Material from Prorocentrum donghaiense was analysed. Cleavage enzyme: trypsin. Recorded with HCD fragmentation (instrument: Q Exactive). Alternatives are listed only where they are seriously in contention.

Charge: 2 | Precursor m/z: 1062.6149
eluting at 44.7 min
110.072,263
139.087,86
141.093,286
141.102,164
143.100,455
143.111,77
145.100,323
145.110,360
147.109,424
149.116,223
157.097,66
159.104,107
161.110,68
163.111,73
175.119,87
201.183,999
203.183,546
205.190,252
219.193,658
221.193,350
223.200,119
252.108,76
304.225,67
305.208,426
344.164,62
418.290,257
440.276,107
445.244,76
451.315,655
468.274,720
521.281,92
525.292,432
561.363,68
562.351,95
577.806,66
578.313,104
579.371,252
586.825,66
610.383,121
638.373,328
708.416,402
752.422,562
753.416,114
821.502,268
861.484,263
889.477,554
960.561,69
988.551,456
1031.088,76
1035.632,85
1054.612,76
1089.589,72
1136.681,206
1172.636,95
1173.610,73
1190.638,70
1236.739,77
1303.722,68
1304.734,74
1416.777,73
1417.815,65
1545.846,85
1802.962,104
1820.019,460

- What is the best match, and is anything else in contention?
  * (itraq8)-YGLNHVTTLIEQK(itraq8) (firm, 99%)

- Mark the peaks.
  451.315 -> y1 | 579.371 -> y2 | 708.416 -> y3 | 821.502 -> y4 | 1035.632 -> y6 | 1136.681 -> y7 | 468.274 -> b1 | 525.292 -> b2 | 638.373 -> b3 | 752.422 -> b4 | 889.477 -> b5 | 988.551 -> b6 | 1089.589 -> b7 | 1190.638 -> b8 | 1303.722 -> b9 | 1545.846 -> b11 | 561.363 -> y2-H2O | 562.351 -> y2-NH3 | 1172.636 -> b8-H2O | 1173.610 -> b8-NH3 | 586.825 -> b8-H2O 2+ | 440.276 -> a1 | 610.383 -> a3 | 861.484 -> a5 | 252.108 -> int(NH) | 110.072 -> immonium H | 305.208 -> intact tag | 1304.734 -> b9 M+1

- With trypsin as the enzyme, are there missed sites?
  The peptide contains none.

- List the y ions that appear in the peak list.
  y1, y2, y3, y4, y6 and y7.

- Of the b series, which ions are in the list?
  b1, b2, b3, b4, b5, b6, b7, b8, b9 and b11.